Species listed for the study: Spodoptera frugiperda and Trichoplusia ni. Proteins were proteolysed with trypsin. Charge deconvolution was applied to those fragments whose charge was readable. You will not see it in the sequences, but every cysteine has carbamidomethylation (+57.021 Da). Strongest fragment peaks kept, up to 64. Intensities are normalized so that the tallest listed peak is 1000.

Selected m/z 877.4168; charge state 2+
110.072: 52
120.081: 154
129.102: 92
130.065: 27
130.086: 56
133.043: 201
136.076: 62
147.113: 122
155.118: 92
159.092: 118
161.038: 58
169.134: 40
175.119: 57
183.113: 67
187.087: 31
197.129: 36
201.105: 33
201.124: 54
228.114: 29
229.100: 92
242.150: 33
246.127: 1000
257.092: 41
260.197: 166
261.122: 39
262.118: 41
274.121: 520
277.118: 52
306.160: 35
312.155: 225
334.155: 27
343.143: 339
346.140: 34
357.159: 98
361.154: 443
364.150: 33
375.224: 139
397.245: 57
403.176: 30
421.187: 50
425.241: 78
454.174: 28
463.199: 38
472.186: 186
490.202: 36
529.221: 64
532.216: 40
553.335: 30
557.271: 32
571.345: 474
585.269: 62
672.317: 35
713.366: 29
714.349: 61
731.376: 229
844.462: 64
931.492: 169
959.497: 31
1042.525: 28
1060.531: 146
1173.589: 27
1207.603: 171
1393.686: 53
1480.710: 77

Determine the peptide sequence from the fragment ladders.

At charge 2+, a precursor m/z of 877.4168 gives a neutral mass of 1752.819 Da.

y fragments, read from the C-terminus, starting with one water and one proton (19.018):
y1 147.113: +128.095 = K
y2 260.197: +113.084 = L/I
y3 375.224: +115.027 = D
y5 571.345: +196.121 = perhaps P + V (order unknown)
y6 731.376: +160.031 = C(+57.02)
y7 844.462: +113.086 = L/I
y8 931.492: +87.030 = S
y9 1060.531: +129.039 = E
y10 1207.603: +147.072 = F
y11 1393.686: +186.083 = W
y12 1480.710: +87.024 = S
Last y ion to MH+: 273.12 = perhaps C(+57.02) + L/I, or S + W (order unknown)

b series, reading in from the N-terminus, initial value a proton (1.007):
b2 274.121: +273.114 = perhaps C(+57.02) + L/I, or S + W (order unknown)
b3 361.154: +87.033 = S

The steps fix [gap 273.114]SWFESLC[gap 196.121]DLK, where a mass stands for residues that they leave open. Leu and Ile weigh the same, so both are written L.

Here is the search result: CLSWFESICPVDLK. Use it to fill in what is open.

273.114 Da is C[Carbamidomethyl]L, whose residues add up to 273.115.
196.121 Da is PV, whose residues add up to 196.121.
The whole peptide comes to 1752.822 Da, against 1752.819 measured.

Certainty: 0.99
Peaks accounted for:
246.13: a2
274.12: b2
571.35: y5
361.15: b3
343.14: b3-H2O
731.38: y6
312.16: internal-PVD
133.04: a1
472.19: internal-CPVD
1207.60: y10
931.49: y8
260.20: y2
120.08: immonium F
1060.53: y9
375.22: y3
147.11: y1
159.09: immonium W
357.16: internal-CPV
129.10: y1-H2O
425.24: internal-PVDL
1480.71: y12
183.11: internal-LS-H2O
529.22: b4-H2O
844.46: y7
714.35: y6-NH3
130.09: y1-NH3
201.12: internal-LS
1393.69: y11
277.12: internal-FE
421.19: internal-SWF
169.13: internal-PV-CO
463.20: internal-WFE
197.13: internal-PV
306.16: internal-WF-CO
346.14: internal-FES-H2O
364.15: internal-FES
553.34: y5-H2O
403.18: internal-SWF-H2O
713.37: y6-H2O
1042.53: y9-H2O
334.16: internal-WF